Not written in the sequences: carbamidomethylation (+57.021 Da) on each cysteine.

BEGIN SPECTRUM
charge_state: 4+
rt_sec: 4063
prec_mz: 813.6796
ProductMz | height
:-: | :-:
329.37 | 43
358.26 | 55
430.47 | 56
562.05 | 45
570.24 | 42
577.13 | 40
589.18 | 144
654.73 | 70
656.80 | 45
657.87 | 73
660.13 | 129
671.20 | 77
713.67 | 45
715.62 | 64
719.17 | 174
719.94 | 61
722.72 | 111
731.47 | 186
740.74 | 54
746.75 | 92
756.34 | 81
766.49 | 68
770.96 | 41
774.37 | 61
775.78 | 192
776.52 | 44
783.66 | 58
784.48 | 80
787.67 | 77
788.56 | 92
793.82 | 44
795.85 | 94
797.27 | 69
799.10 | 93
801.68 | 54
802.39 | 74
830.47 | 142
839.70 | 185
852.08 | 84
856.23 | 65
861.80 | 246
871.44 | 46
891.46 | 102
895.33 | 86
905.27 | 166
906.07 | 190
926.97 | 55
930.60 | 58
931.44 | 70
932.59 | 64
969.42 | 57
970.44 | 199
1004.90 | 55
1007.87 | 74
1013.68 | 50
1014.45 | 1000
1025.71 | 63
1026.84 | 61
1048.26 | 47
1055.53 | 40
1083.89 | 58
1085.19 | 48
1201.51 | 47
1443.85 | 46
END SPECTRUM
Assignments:
y12++	719.17
y13++ +I	775.78
y14++ +Q	839.70
y15++ +M	905.27
b5	570.24
b6 +T	671.20
b7 +L	784.48
b8 +S	871.44
b11 +KSD	1201.51
b12++ +L	657.87
b13 +E	1443.85
b15++ +MQ	852.08
y14-H2O++	830.47
b13++ or y18+++	722.72
Best hit: VLDELTLSKSDLEMQIESLNEELAYLKK 0.99
Mods: none | Precursor error: -0.0 ppm | Bonds covered: 10 of 27 | From protein: Keratin, type I cytoskeletal 10 (Krt10, P02535) | Neutral mass: 3250.689 Da | Stretches of unproven order: V1-L5, K9-D11, E17-K28

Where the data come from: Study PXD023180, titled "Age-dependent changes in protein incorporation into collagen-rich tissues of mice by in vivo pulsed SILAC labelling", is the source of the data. Origin (species): Mus musculus. The sample: treatment: pulsed SILAC heavy lysine diet. Peptides were generated by digestion with trypsin. These are CID spectra. MS2 resolution: low (0.5 m/z tolerance).